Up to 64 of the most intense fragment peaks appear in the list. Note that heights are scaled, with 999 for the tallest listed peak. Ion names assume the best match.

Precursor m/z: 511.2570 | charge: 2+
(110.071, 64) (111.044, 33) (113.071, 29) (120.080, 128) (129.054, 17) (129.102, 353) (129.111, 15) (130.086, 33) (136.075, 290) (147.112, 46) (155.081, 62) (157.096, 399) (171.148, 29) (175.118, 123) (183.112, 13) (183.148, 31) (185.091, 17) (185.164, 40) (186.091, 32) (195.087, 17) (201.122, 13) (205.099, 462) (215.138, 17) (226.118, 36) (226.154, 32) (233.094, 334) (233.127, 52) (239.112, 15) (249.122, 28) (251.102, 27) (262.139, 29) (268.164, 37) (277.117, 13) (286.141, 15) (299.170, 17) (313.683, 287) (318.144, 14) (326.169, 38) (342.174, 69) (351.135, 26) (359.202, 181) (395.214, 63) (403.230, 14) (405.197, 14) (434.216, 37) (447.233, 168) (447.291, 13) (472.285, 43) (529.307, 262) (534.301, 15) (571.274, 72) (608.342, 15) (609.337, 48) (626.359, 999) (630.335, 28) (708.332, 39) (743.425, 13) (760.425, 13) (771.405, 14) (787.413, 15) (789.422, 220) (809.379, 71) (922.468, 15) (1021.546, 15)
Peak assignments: y1 = 175.118; y3 = 359.202; y4 = 472.285; y5 = 529.307; y6 = 626.359; y6++ = 313.683; y7 = 789.422; y7++ = 395.214; b2 = 233.094; y3-NH3 = 342.174; y6-H2O = 608.342; y6-NH3 = 609.337; y7-H2O = 771.405; a2 = 205.099; PG internal = 155.081; PS-CO internal = 157.096; PS internal = 185.091; PGL internal = 268.164; YPG internal = 318.144; imm R = 129.111; imm Y = 136.075
Proposed peptides:
- TMYPGLPSR	high, 99%
Modified residues: none; Precursor mass error: -6.7 ppm; Share of listed intensity explained: 69%; Cleavages seen: 6 of 8; Species: Homo sapiens; Observed mass: 1020.499 Da
Looks chimeric with: LKPKPIDVQVITHHMQR/4 at m/z 510.79, with y3 = 434.216; y4 = 571.274; y5 = 708.332; y6 = 809.379; y7 = 922.468

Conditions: Sample species: Homo sapiens. The technique used to fragment the peptides was HCD.